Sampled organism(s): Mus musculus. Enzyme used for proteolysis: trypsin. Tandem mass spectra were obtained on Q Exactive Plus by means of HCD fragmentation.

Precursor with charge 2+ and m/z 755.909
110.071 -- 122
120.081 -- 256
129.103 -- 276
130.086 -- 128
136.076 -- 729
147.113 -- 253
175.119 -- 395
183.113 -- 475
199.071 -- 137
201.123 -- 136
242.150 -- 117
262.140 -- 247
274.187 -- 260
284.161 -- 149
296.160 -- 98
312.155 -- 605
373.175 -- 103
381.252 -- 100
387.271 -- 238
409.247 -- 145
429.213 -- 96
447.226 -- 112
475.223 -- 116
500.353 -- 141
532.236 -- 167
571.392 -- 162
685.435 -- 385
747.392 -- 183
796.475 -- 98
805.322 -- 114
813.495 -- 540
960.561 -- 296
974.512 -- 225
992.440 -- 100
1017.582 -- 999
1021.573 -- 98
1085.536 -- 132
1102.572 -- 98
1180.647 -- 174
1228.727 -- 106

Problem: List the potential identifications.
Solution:
1. [-17.0265]-QALLQNLKEVEDK - confident, 99%

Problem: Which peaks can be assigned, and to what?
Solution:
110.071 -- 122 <?>
120.081 -- 256 <?>
129.103 -- 276 <y1-H2O>
130.086 -- 128 <y1-NH3>
136.076 -- 729 <?>
147.113 -- 253 <y1>
175.119 -- 395 <?>
183.113 -- 475 <?>
199.071 -- 137 <?>
201.123 -- 136 <?>
242.150 -- 117 <?>
262.140 -- 247 <y2>
274.187 -- 260 <?>
284.161 -- 149 <?>
296.160 -- 98 <b3>
312.155 -- 605 <?>
373.175 -- 103 <y3-H2O>
381.252 -- 100 <a4>
387.271 -- 238 <?>
409.247 -- 145 <b4>
429.213 -- 96 <?>
447.226 -- 112 <?>
475.223 -- 116 <?>
500.353 -- 141 <?>
532.236 -- 167 <?>
571.392 -- 162 <?>
685.435 -- 385 <?>
747.392 -- 183 <y6>
796.475 -- 98 <?>
805.322 -- 114 <?>
813.495 -- 540 <?>
960.561 -- 296 <?>
974.512 -- 225 <y8>
992.440 -- 100 <?>
1017.582 -- 999 <?>
1021.573 -- 98 <b9>
1085.536 -- 132 <y9-NH3>
1102.572 -- 98 <y9>
1180.647 -- 174 <?>
1228.727 -- 106 <?>

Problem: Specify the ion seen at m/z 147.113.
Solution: That's y1 at m/z 147.113, in other words the last residue (K), charge 1+.

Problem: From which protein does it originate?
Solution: Myosin phosphatase Rho-interacting protein (Q8C8T6), residues 879 to 891; number of other genes with the same peptide: 1.